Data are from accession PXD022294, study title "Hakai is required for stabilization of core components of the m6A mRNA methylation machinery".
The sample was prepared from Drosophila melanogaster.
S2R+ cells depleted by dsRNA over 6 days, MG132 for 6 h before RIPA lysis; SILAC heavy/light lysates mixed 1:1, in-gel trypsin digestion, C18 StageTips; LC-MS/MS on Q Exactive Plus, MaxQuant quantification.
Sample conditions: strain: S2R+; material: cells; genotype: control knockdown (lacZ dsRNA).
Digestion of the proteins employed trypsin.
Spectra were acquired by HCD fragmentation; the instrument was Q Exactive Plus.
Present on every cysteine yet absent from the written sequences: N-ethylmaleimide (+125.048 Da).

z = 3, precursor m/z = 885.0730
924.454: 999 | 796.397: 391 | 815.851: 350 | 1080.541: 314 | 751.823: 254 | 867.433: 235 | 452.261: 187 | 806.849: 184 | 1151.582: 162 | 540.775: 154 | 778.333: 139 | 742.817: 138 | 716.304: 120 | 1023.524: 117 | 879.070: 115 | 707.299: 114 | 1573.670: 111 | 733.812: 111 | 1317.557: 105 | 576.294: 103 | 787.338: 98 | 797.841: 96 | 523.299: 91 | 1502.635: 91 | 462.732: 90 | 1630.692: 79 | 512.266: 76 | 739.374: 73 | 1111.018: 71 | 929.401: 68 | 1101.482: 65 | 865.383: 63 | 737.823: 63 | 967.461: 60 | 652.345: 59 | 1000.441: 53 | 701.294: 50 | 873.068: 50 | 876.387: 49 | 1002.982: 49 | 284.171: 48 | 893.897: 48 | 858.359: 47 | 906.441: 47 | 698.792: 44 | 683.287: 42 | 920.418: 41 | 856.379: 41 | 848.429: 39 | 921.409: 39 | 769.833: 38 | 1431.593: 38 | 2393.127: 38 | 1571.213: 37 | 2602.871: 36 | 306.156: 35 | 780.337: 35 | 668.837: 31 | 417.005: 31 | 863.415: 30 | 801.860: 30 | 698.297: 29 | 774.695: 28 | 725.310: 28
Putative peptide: TGSSTSEAHAATTDGGAAGVGAGSEAPAHK (prob. 0.99)
Modified residues: none | Calculated mass: 2652.2012 Da | Error: -1.5 ppm | Explained intensity: 83% | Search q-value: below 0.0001 | From protein: Protein bunched, class 2/F/G isoform (bun, Q24523) | Taxon: Drosophila melanogaster | Stretches of unproven order: T1-H9, T13-D14, P27-A28, H29-K30
Assignments:
284.17 → y(2)+
306.16 → PAH internal
452.26 → y(4)+
462.73 → y(10)++
512.27 → y(11)++
523.30 → y(5)+
540.78 → y(12)++
576.29 → y(13)++
652.35 → y(6)+
668.84 → y(16)++
707.30 → b(16)-H2O++
716.30 → b(16)++
739.37 → y(7)+
742.82 → b(17)-H2O++
751.82 → b(17)++
778.33 → b(18)-H2O++
787.34 → b(18)++
796.40 → y(8)+
806.85 → b(19)-H2O++
815.85 → b(19)++
856.38 → b(20)-H2O++
858.36 → b(9)+
865.38 → b(20)++
867.43 → y(9)+
879.07 → precursor-H2O+++
893.90 → b(21)++
906.44 → y(10)-H2O+
920.42 → b(22)-H2O++
924.45 → y(10)+
929.40 → b(10)+
1000.44 → b(11)+
1023.52 → y(11)+
1080.54 → y(12)+
1101.48 → b(12)+
1151.58 → y(13)+
1317.56 → b(14)+
1431.59 → b(16)+
1502.64 → b(17)+
1573.67 → b(18)+
1630.69 → b(19)+